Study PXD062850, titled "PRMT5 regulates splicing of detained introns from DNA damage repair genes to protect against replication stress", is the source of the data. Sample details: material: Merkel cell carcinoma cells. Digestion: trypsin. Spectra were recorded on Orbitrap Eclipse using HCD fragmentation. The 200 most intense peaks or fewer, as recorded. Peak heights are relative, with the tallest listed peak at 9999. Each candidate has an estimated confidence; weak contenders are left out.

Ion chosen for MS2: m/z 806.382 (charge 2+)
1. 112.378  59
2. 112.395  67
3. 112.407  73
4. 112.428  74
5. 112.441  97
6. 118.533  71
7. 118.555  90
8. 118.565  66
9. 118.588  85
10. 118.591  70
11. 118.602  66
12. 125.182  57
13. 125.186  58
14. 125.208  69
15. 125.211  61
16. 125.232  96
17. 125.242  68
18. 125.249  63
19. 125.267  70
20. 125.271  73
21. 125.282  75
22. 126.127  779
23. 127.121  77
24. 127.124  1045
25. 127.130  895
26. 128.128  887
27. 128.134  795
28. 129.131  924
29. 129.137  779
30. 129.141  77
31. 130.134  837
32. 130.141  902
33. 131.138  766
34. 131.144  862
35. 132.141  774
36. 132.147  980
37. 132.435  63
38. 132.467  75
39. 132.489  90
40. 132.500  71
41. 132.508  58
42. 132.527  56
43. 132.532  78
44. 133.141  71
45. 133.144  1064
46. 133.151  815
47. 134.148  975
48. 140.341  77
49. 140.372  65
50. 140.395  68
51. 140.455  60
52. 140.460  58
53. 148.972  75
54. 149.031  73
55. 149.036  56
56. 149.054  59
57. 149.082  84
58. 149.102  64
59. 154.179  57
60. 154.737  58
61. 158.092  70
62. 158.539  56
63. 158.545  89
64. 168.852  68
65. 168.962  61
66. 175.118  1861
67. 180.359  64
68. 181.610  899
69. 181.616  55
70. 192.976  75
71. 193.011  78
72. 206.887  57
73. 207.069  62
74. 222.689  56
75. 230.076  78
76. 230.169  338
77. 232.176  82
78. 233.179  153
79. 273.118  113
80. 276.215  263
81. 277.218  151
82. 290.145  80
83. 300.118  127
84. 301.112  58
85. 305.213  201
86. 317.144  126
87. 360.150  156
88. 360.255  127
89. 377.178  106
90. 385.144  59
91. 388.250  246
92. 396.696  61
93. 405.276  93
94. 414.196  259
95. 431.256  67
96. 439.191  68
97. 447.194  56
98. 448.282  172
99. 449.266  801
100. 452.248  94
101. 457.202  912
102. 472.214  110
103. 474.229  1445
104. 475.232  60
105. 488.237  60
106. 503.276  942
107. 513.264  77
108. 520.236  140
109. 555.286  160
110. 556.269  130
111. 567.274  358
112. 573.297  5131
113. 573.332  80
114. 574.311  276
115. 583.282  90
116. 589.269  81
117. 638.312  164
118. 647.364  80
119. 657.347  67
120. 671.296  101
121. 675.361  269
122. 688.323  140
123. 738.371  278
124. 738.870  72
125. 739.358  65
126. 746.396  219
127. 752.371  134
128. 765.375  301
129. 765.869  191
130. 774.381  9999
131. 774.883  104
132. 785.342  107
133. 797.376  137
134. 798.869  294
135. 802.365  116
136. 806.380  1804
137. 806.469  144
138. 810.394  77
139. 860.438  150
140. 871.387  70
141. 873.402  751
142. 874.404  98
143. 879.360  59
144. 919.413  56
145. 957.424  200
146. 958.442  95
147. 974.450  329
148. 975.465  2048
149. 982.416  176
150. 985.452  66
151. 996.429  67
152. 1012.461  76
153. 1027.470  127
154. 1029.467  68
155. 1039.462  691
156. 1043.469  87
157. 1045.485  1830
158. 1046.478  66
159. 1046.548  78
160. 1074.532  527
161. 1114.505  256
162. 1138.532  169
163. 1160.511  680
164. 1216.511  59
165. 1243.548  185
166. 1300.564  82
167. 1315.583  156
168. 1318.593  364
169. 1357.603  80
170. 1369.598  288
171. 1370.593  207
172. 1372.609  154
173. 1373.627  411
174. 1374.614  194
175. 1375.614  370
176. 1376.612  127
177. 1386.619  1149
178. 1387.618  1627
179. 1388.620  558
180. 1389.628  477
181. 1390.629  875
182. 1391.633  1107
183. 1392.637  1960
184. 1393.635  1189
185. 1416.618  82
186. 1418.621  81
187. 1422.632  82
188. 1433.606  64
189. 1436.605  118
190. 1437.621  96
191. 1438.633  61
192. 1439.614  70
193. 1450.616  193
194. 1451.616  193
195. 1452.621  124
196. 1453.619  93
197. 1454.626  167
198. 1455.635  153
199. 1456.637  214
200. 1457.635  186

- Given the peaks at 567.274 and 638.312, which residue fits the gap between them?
  Taking the difference yields 71.038, in agreement with alanine (A), residue mass 71.037.

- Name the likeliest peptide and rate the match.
  [+304.2071]-M[+15.9949]DATANDVPSDR [confident, 99%]

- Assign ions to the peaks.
  774.381 prec-CH4SO++, 573.297 y_5+, 975.465 b_7-CH4SO+, 175.118 y_1+, 1045.485 y_10+, 806.380 prec++, 474.229 y_4+, 133.144 reporter, 127.124 reporter, 132.147 reporter, 134.148 reporter, 503.276 b_2-CH4SO+, 129.131 reporter, 457.202 y_4-NH3+, 130.141 reporter, 127.130 reporter, 128.128 reporter, 131.144 reporter, 130.134 reporter, 133.151 reporter, 128.134 reporter, 126.127 reporter, 129.137 reporter, 132.141 reporter, 131.138 reporter, 873.402 y_8+, 1039.462 b_7+, 1160.511 y_11+, 1074.532 b_8-CH4SO+, 567.274 b_2+, 974.450 y_9+, 574.311 b_3-CH4SO+, 675.361 b_4-CH4SO+, 746.396 b_5-CH4SO+, 305.213 intact tag, 957.424 y_9-NH3+, 1138.532 b_8+, 638.312 b_3+, 555.286 y_5-H2O+, 360.150 y_3-NH3+, 860.438 b_6-CH4SO+, 688.323 y_6+, 797.376 prec-H2O++, 556.269 y_5-NH3+, 300.118 int. PSD, 1027.470 y_10-H2O+, 802.365 y_7+, 273.118 y_2-NH3+, 785.342 y_7-NH3+, 377.178 y_3+, 774.883 prec-CH4SO++ 13C, 671.296 y_6-NH3+, 874.404 y_8+ 13C, 452.248 b_1+, 290.145 y_2+, 810.394 b_5+, 127.121 reporter, 129.141 reporter, 133.141 reporter, 158.092 y_1-NH3+, 739.358 b_4+, 475.232 y_4+ 13C, 301.112 int. AND

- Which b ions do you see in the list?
  b1, b2, b3, b4, b5, b7 and b8.

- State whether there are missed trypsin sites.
  Missed cleavages: none.